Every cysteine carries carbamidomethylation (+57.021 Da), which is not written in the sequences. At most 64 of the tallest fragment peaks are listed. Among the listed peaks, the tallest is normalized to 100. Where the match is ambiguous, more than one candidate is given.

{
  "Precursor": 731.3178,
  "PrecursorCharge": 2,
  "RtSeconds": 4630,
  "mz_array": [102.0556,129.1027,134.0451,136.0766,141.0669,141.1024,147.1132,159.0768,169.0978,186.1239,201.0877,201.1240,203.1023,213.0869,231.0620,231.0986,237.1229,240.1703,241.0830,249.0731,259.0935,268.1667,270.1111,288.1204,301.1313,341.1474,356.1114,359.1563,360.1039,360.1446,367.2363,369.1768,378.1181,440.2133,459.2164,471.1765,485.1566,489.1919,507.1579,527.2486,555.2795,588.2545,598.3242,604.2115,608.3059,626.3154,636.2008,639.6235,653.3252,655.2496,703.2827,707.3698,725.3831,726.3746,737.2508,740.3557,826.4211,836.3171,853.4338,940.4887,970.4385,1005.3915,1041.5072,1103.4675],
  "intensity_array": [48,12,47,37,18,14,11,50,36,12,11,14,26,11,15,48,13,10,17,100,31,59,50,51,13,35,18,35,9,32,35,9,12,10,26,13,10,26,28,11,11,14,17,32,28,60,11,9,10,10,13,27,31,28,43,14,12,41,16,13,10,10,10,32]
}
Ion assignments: 134.0451 -> y1 | 249.0731 -> y2 | 378.1181 -> y3 | 507.1579 -> y4 | 636.2008 -> y5 | 737.2508 -> y6 | 836.3171 -> y7 | 1103.4675 -> y10 | 159.0768 -> b2 | 288.1204 -> b3 | 359.1563 -> b4 | 527.2486 -> b6 | 626.3154 -> b7 | 725.3831 -> b8 | 231.0620 -> y2-H2O | 360.1039 -> y3-H2O | 141.0669 -> b2-H2O | 270.1111 -> b3-H2O | 341.1474 -> b4-H2O | 608.3059 -> b7-H2O | 707.3698 -> b8-H2O | 598.3242 -> a7 | 141.1024 -> internal AP-CO | 169.0978 -> internal AP | 201.0877 -> internal EA | 201.1240 -> internal VT | 203.1023 -> internal TE-CO | 213.0869 -> internal TE-H2O | 231.0986 -> internal TE | 241.0830 -> internal EE-H2O | 259.0935 -> internal EE | 268.1667 -> internal PAV | 367.2363 -> internal PAVV | 369.1768 -> internal EAPA | 102.0556 -> E immonium
Possible peptides:
- GTEAPAVVTEEEDD (very high, 99%)
PTMs: none
Elemental formula: C59H92N14O29
Calculated monoisotopic mass: 1460.6155 Da
Precursor mass error: +3.8 ppm
Backbone bonds with an ion: 11 of 13
Protein's organism: Homo sapiens
Measured neutral mass: 1460.621 Da
Order not fixed by the main ion series: G1-T2, P5-A6

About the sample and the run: Organism of origin: Homo sapiens. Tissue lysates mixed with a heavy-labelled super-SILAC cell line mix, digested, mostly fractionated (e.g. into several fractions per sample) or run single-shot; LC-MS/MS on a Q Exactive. Experimental condition: material: cell line. These are HCD spectra.